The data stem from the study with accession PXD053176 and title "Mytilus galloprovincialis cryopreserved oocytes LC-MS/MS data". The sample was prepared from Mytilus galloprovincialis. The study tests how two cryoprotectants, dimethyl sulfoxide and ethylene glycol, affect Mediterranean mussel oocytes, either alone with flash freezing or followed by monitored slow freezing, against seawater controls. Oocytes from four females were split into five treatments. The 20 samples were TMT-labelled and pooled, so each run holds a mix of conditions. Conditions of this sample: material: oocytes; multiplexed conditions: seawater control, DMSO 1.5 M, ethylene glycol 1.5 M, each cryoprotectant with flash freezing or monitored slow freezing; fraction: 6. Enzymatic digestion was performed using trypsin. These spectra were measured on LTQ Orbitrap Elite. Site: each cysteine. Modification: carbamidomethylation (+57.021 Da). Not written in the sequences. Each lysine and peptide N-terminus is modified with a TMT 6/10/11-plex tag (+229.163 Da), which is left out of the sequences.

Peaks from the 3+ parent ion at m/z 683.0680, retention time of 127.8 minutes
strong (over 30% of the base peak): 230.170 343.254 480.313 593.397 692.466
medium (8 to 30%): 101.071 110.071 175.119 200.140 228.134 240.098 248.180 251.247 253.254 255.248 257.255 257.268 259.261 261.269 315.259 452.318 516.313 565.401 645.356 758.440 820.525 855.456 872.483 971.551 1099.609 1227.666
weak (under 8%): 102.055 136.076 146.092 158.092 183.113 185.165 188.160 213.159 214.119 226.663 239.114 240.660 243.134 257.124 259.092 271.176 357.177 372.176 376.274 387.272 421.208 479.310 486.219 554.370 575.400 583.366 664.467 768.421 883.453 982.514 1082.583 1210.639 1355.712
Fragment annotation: y1 +R (175.119) | y3 +VI (387.272) | y4 +E (516.313) | y5 +E (645.356) | y6 +I (758.440) | y7 +N (872.483) | y8 +V (971.551) | y9 +Q (1099.609) | y10 +Q (1227.666) | b1 +L (343.254) | b2 +H (480.313) | b2^2+ (240.660) | b3 +L (593.397) | b4 +V (692.466) | b5 +Q (820.525) | y1-NH3 (158.092) | y2-NH3 (271.176) | y7-NH3 (855.456) | y9-NH3 (1082.583) | y10-NH3 (1210.639) | a1 (315.259) | a2 (452.318) | a3 (565.401) | a4 (664.467) | internal LV-CO (185.165) | internal VQ-CO (200.140) | internal LV (213.159) | internal VN (214.119) | internal VQ (228.134) | internal IE (243.134) | internal QQ (257.124) | internal EE (259.092) | internal NIE (357.177) | internal IEE (372.176) | internal NIEE (486.219) | Imm-Q (101.071) | Imm-E (102.055) | Imm-H (110.071) | cleaved tag (230.170)
Proposed sequence: LHLVQQQVNIEEVIR - 99%
Mods: only the fixed ones | Share of listed intensity explained: 70% | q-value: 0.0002 | Measured neutral mass: 2046.182 Da